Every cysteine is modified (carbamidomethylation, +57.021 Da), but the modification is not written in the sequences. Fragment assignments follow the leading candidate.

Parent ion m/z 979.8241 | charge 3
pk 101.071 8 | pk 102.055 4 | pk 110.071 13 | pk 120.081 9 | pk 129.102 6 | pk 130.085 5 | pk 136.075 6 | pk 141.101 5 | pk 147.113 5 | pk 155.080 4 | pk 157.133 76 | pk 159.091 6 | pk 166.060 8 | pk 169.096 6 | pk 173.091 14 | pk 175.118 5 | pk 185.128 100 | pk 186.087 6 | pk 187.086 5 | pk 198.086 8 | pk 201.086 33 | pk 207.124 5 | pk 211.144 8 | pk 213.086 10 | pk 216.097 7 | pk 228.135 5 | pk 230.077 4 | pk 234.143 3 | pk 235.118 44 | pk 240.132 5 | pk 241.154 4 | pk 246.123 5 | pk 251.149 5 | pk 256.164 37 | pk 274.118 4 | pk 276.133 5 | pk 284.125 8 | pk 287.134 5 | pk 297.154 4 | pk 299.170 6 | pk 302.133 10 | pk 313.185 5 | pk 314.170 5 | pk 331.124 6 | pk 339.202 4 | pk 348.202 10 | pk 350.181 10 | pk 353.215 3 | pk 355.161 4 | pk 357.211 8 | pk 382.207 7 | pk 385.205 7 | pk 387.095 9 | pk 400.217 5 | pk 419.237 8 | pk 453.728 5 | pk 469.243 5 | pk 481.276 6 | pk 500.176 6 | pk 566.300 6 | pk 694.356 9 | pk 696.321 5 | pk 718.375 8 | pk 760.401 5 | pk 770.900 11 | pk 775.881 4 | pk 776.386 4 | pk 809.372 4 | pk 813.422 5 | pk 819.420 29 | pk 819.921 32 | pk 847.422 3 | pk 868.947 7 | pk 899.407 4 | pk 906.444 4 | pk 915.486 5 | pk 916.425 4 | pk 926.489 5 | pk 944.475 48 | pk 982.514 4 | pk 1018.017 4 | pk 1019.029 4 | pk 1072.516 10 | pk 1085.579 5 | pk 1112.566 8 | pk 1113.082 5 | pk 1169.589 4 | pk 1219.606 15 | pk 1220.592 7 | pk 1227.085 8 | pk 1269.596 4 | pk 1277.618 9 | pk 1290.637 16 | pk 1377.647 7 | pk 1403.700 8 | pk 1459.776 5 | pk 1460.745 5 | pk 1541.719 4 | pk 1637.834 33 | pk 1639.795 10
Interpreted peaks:
imm(Q): 101.071
imm(E): 102.055
imm(H): 110.071
imm(F): 120.081
internal TA-H2O: 155.080
a2: 157.133
internal TA: 173.091
y1: 175.118
b2: 185.128
internal AN: 186.087
internal TN-H2O: 198.086
internal AE: 201.086
internal PH-CO: 207.124
internal TN: 216.097
internal NL: 228.135
internal ND: 230.077
internal PH: 235.118
internal HL: 251.149
b3: 256.164
internal FQ: 276.133
internal AET-H2O: 284.125
internal TAN: 287.134
internal ANL: 299.170
internal AET: 302.133
internal LAE: 314.170
internal TND: 331.124
internal PHL: 348.202
internal QPE: 355.161
a4: 357.211
b4: 385.205
internal TANL: 400.217
internal PHLA: 419.237
y6: 718.375
y13++: 770.900
y14++: 819.420
y14++ iso1: 819.921
y7: 847.422
y15++: 868.947
y8: 944.475
y17++: 982.514
y21++: 1169.589
y10: 1219.606
y11: 1290.637
y14: 1637.834
ID: ALAETNDSTANLVPHLAFQPETLNNTR - very strong
Modifications: none
Calculated monoisotopic mass: 2936.4628 Da
Explained intensity: 68%
Cleavages seen: 14 of 26
Order taken from the database: A1-L2, T5-N6, D7-A10, N11-L12, H15-L16, F18-Q19, T22-T26

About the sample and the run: Digestion protease: trypsin. Recorded with HCD fragmentation (instrument: Q Exactive).